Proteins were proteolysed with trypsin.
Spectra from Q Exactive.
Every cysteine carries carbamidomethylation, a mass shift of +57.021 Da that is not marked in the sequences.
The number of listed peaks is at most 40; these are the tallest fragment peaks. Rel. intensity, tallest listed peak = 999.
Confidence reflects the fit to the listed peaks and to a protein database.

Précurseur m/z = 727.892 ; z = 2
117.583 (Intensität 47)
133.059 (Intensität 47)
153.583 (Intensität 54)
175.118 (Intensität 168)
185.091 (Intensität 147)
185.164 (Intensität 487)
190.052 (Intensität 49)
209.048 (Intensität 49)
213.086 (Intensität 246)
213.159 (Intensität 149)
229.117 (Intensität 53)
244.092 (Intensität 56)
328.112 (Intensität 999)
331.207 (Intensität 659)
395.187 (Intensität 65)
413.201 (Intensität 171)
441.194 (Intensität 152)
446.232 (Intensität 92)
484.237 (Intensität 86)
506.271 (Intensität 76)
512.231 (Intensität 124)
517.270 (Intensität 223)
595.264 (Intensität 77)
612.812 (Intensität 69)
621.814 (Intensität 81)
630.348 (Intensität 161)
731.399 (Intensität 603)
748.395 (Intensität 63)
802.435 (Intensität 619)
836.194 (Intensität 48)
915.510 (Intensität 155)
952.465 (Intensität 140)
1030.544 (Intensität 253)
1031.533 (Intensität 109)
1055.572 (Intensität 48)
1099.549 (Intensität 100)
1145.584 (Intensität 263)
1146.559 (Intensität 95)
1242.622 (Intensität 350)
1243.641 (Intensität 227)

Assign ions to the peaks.
y1 +R 175.118; y3 +GV 331.207; y4 +D 446.232; y5 +A 517.270; y6 +L 630.348; y7 +T 731.399; y8 +A 802.435; y9 +L 915.510; y10 +D 1030.544; y11 +D 1145.584; y12 +P 1242.622; y12(2+) 621.814; b2 +VL 213.159; y12-H2O(2+) 612.812; a2 185.164; internal PD-CO 185.091; internal PD 213.086; internal DL 229.117; internal ADG 244.092; internal PDD 328.112; internal LPDD 441.194; internal PDDLA 512.231

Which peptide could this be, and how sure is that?
VLPDDLATLADGVR
Match confidence: confident
Close rivals: n/a

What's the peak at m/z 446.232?
The annotation at m/z 446.232 is y4, which stands for the last 4 residues (DGVR), charge 1+.

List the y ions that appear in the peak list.
y1, y3, y4, y5, y6, y7, y8, y9, y10, y11 and y12.

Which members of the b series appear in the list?
b2.